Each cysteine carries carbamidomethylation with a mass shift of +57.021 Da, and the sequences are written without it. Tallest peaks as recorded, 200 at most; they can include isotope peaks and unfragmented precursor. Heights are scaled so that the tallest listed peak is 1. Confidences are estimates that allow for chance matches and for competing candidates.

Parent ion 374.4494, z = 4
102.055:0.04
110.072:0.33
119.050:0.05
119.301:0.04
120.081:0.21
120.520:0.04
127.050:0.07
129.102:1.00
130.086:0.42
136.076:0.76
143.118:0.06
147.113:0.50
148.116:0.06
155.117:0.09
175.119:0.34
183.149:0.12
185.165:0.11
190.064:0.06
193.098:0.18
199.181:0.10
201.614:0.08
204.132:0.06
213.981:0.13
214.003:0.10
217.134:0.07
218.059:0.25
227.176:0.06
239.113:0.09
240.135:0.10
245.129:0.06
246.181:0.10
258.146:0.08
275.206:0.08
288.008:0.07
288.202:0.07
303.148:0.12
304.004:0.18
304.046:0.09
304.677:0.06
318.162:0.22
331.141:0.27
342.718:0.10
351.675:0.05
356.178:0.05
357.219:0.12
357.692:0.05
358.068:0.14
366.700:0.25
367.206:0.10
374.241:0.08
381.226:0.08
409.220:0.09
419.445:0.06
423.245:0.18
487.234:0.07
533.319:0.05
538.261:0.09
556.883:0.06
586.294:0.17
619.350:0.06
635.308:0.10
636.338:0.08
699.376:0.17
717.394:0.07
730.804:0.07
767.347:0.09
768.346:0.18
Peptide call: CGIVGYIGRDEKK 99%
Mass error: +1.6 ppm | Share of listed intensity explained: 43% | From protein: Glutamine--fructose-6-phosphate aminotransferase [isomerizing] (glmS, A0AAI8MKF6) | Protein positions: 2-14 | Precursor neutral mass: 1493.768 Da
Interpreted peaks: 102.055 immonium E; 129.102 y1-H2O; 130.086 y1-NH3; 136.076 immonium Y; 147.113 y1; 148.116 y1+i; 190.064 a2; 218.059 b2; 275.206 y2; 303.148 a3; 331.141 b3; 357.692 y6-H2O(2+); 366.700 y6(2+); 423.245 y7(2+); 487.234 b5

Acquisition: The material is from Helicobacter cinaedi CCUG 18818 = ATCC BAA-847. Conditions of this sample: strain: ATCC BAA-847. enzyme=trypsin. Instrument = Q Exactive HF.